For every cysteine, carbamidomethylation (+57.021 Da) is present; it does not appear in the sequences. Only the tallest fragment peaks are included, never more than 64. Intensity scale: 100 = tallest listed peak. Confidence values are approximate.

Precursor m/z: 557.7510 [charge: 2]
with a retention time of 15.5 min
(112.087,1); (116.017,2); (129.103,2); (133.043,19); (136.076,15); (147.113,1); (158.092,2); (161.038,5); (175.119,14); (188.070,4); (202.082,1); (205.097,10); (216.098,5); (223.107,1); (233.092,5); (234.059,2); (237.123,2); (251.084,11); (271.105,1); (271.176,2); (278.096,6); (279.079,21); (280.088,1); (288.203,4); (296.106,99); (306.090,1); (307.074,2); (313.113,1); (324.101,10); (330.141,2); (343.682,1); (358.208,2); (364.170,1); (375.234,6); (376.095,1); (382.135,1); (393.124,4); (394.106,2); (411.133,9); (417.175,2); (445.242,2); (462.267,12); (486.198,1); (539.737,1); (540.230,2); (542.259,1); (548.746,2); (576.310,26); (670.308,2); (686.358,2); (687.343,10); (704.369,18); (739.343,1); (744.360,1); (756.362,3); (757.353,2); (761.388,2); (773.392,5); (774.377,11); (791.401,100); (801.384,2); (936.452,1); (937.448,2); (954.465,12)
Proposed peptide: CYSQNSSLR
Match probability: 99%
Formula: C44H71N15O17S
Monoisotopic mass: 1113.4873 Da
Cleavages seen: 8 of 8
Measured neutral mass: 1113.487 Da
Assignments:
  791.401 y7
  296.106 a2
  576.310 y5
  133.043 a1
  704.369 y6
  136.076 imm Y
  175.119 y1
  462.267 y4
  954.465 y8
  774.377 y7-NH3
  324.101 b2
  687.343 y6-NH3
  411.133 b3
  375.234 y3
  773.392 y7-H2O
  216.098 int. SQ
  393.124 b3-H2O
  288.203 y2
  271.176 y2-NH3
  330.141 int. SQN
  158.092 y1-NH3
  445.242 y4-NH3
  417.175 int. SQNS
  548.746 precursor-H2O^2
  937.448 y8-H2O 13C
  686.358 y6-H2O
  358.208 y3-NH3
  936.452 y8-H2O
  202.082 int. NS
  306.090 b2-H2O
  343.682 y6-H2O^2
  112.087 imm R-NH3

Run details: Conditions of this sample: run type: standard. Method used for fragmentation: HCD. Source: synthetic peptides.